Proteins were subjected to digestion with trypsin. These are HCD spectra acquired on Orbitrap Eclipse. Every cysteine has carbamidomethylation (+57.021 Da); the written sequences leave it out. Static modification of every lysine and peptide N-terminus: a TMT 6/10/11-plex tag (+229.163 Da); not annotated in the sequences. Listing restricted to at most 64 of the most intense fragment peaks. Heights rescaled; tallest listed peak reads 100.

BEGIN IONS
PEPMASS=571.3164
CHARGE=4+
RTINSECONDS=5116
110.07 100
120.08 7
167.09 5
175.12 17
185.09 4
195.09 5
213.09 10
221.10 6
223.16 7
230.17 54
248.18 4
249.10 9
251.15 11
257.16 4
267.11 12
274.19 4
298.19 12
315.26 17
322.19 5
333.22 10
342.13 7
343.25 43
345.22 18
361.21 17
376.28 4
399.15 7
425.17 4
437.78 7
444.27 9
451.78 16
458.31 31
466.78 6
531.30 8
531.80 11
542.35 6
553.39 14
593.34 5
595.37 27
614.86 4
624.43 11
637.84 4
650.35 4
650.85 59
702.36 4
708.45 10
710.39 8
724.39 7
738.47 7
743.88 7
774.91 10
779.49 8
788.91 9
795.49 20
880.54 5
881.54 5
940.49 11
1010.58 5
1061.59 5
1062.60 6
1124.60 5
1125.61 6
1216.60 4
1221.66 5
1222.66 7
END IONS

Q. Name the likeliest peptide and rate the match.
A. IPLANGHEPDETALHLAVR
Confidence: 0.99

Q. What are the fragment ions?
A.
H immonium 110.07
int. GH-CO 167.09
y1 175.12
int. PD-CO 185.09
int. GH 195.09
int. PD 213.09
int. LH-CO 223.16
intact tag 230.17
int. HE-H2O 249.10
int. LH 251.15
y2-NH3 257.16
int. HE 267.11
y2 274.19
y5^2 298.19
a1 315.26
int. ALH 322.19
int. EPD 342.13
b1 343.25
y3 345.22
y4 458.31
b7^2 466.78
b8^2 531.30
b8^2+i 531.80
b3 553.39
y5 595.37
b4 624.43
y6 708.45
b5 738.47
y7 779.49
b6 795.49
y8 880.54
y8+i 881.54
b8 1061.59
b8+i 1062.60
y10 1124.60
y10+i 1125.61
y11 1221.66

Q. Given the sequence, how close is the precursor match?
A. Against the calculated m/z of 571.3168, the error is -0.7 ppm.

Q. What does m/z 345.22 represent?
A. Peak m/z 345.22 -> y3: the last 3 residues (AVR), charge 1+.

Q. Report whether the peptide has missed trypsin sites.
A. Zero missed sites.